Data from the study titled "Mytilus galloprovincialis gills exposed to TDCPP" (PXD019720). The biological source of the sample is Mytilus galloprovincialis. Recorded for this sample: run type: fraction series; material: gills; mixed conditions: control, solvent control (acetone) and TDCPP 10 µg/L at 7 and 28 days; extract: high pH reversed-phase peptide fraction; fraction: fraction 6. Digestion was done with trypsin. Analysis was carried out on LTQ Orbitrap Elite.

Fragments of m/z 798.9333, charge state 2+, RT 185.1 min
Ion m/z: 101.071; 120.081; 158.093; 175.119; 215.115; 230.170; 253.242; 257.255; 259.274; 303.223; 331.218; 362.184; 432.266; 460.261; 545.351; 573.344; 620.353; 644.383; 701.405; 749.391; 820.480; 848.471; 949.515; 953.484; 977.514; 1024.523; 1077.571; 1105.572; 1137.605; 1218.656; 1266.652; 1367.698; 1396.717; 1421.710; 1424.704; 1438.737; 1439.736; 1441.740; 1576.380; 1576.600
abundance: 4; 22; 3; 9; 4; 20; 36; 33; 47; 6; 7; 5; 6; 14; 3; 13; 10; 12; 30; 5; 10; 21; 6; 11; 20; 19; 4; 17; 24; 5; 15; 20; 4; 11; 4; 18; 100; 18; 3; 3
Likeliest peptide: [+229.1629]-TELAGFEQLFGR
Match confidence: 0.99
Chemical formula: C70[13C]4H114N17[15N]O21 | Precursor error: +0.6 ppm | Bonds covered: 10 of 11 | Taxon: Mytilus galloprovincialis
Labelled peaks: y1 175.119, y5 620.353, y6 749.391, y8 953.484, y9 1024.523, y10 1137.605, y11 1266.652, b1 331.218, b2 460.261, b3 573.344, b4 644.383, b5 701.405, b6 848.471, b7 977.514, b8 1105.572, b9 1218.656, y1-17 158.093, y2-17 215.115, y3-17 362.184, a1 303.223, a2 432.266, a3 545.351, a6 820.480, a7 949.515, a8 1077.571, Q immonium 101.071, F immonium 120.081, tag ion 230.170